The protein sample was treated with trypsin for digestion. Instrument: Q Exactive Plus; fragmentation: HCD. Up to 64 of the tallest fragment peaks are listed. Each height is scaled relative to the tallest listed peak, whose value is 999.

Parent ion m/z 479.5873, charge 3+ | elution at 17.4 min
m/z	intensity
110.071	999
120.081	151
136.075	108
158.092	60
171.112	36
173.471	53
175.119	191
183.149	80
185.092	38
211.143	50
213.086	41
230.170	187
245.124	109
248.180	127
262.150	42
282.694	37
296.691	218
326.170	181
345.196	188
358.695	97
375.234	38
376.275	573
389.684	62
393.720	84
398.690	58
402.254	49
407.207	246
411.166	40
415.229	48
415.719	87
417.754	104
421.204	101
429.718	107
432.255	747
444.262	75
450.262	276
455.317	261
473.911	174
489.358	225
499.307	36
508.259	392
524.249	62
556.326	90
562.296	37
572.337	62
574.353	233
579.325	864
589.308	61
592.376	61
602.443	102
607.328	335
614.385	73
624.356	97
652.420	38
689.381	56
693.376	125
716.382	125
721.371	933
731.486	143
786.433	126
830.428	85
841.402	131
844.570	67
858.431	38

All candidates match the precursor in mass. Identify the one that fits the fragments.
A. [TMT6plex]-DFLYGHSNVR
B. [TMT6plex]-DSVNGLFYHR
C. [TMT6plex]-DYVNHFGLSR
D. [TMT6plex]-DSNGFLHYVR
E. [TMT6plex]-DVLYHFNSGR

C, namely [TMT6plex]-DYVNHFGLSR.

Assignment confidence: 99%
What each peak is:
110.071 immonium H
721.371 b4
579.325 y5
432.255 y4
508.259 b2
607.328 b3
407.207 y7-NH3²⁺
175.119 y1
345.196 b1
230.170 tag ion
473.911 prec-NH3³⁺
120.081 immonium F
841.402 b5-NH3
693.376 a4
716.382 y6
245.124 y2-NH3
136.075 immonium Y
429.718 b5²⁺
421.204 b5-NH3²⁺
358.695 y6²⁺
415.719 y7²⁺
830.428 y7
158.092 y1-NH3
415.229 y4-NH3
262.150 y2
375.234 y3
858.431 b5
562.296 y5-NH3
171.112 internal-GL